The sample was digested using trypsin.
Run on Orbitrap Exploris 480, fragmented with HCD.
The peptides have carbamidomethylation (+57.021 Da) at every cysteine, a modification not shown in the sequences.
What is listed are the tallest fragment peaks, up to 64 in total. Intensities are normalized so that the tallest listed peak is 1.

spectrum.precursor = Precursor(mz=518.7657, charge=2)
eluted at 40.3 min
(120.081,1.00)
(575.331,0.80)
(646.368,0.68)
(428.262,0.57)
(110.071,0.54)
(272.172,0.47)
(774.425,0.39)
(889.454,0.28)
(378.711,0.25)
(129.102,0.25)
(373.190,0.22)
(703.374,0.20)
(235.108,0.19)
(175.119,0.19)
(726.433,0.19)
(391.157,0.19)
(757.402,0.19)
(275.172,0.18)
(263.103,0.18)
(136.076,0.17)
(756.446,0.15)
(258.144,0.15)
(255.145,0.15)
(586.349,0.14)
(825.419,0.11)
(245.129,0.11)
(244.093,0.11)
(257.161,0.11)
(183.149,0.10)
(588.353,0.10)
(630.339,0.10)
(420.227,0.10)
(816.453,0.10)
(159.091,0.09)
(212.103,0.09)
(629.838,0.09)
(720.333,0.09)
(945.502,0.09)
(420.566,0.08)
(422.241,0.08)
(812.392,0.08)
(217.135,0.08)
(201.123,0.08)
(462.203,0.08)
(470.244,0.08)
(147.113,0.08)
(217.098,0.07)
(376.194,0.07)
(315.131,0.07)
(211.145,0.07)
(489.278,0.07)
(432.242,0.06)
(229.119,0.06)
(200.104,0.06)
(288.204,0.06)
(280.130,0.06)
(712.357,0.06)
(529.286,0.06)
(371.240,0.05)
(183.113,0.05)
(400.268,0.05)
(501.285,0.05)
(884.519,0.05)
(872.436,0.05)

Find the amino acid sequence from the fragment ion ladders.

Neutral precursor mass: 1035.517 Da, from m/z 518.7657 at charge 2+.

y series, reading in from the C-terminus, initial value water plus a proton (19.018):
y1 175.119: +156.101 = R
y2 272.172: +97.053 = P
y3 371.240: +99.068 = V
y4 428.262: +57.022 = G
y5 575.331: +147.069 = F
y6 646.368: +71.037 = A
y7 774.425: +128.057 = Q
y8 889.454: +115.029 = D
Taking the last y ion from MH+ leaves 147.07 = F

Series: b; read from: N-terminus; start: a proton (1.007):
b2 263.103: +262.096 = a gap consistent with D + F, or M + M
b3 391.157: +128.054 = Q
b4 462.203: +71.046 = A

Answer: the peptide is FDQAFGVPR, with calculated mass 1035.514 Da.

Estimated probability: 0.99
Peak identities: 120.08 -> immonium F | 175.12 -> y1 | 200.10 -> internal QA | 235.11 -> a2 | 244.09 -> internal DQ | 255.15 -> y2-NH3 | 263.10 -> b2 | 272.17 -> y2 | 315.13 -> internal DQA | 371.24 -> y3 | 391.16 -> b3 | 428.26 -> y4 | 462.20 -> b4 | 575.33 -> y5 | 646.37 -> y6 | 757.40 -> y7-NH3 | 774.43 -> y7 | 889.45 -> y8